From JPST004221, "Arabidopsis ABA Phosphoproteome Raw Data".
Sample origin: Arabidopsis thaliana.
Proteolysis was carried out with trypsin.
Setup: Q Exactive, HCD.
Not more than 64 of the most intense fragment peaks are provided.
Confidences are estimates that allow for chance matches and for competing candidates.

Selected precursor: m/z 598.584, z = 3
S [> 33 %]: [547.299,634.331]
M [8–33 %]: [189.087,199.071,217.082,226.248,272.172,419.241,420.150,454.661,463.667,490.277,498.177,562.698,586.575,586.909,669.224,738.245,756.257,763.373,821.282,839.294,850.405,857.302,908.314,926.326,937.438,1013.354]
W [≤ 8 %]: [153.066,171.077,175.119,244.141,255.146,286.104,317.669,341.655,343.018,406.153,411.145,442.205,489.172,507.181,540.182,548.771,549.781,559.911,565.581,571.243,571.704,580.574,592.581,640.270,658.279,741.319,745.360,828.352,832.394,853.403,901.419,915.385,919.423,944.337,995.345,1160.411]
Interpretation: RSS(ph)EESTSSESGAFPR
ID confidence: 80%
Also possible: RS(ph)SEESTSSESGAFPR (prob. 20%)
Localization is not certain.
Fragment ions, taking the likeliest candidate: {"int(ST-H2O)": 171.08, "y1": 175.12, "int(ST)": 189.09, "int(ES-H2O)": 199.07, "int(ES)": 217.08, "b2": 244.14, "y2-NH3": 255.15, "y2": 272.17, "y6 2+": 317.67, "y3": 419.24, "b7-H2O 2+": 420.15, "b4-H3PO4": 442.21, "b8-H2O 2+": 463.67, "y4": 490.28, "b9-H2O 2+": 507.18, "b4": 540.18, "y5": 547.30, "b5-H3PO4": 571.24, "b10-H2O 2+": 571.70, "prec-H2O 3+": 592.58, "y6": 634.33, "b6-H3PO4": 658.28, "b5": 669.22, "b6-H2O": 738.25, "y7-H2O": 745.36, "b6": 756.26, "y7": 763.37, "y8-H2O": 832.39, "b7-H2O": 839.29, "y8": 850.41, "b7": 857.30, "y9-H2O": 919.42, "b8-H2O": 926.33, "y9": 937.44, "b8": 944.34, "b9-H2O": 1013.35, "b10": 1160.41}